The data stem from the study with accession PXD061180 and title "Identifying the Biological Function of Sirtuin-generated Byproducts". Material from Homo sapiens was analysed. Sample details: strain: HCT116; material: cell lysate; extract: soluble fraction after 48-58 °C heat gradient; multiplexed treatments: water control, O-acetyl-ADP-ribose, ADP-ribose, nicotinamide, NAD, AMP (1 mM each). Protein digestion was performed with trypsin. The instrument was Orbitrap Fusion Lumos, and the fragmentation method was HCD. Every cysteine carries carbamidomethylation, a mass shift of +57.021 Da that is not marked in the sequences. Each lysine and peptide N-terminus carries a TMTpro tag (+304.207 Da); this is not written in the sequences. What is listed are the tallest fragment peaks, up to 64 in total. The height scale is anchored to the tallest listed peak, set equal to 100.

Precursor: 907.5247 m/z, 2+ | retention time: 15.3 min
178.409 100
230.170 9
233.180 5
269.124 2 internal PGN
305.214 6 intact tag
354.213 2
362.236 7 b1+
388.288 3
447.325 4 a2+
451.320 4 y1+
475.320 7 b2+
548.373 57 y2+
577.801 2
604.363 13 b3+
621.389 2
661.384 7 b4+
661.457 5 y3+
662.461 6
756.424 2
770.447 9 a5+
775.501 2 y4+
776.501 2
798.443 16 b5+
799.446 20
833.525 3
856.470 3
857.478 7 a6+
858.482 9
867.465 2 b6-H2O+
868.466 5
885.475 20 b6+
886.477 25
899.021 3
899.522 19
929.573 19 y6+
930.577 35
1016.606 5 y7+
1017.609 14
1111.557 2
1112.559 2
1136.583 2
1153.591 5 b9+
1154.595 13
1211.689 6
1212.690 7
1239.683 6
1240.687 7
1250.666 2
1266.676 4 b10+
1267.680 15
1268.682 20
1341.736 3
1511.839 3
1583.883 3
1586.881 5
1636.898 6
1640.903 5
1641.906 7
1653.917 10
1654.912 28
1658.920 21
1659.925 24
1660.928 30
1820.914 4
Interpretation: GIEGHSPGNLPK
Posterior probability: 0.99
Alternative assignments: none
Mods: only the fixed ones | Theoretical neutral mass: 1813.0343 Da | Error: +0.3 ppm | Explained intensity: 29% | Backbone bonds with an ion: 10 of 11 | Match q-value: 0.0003 | Protein: Zinc finger C2HC domain-containing protein 1A (ZC2HC1A, Q96GY0) | Protein's organism: Homo sapiens | Observed mass: 1813.035 Da | Residues whose order the peaks leave open: P7-G8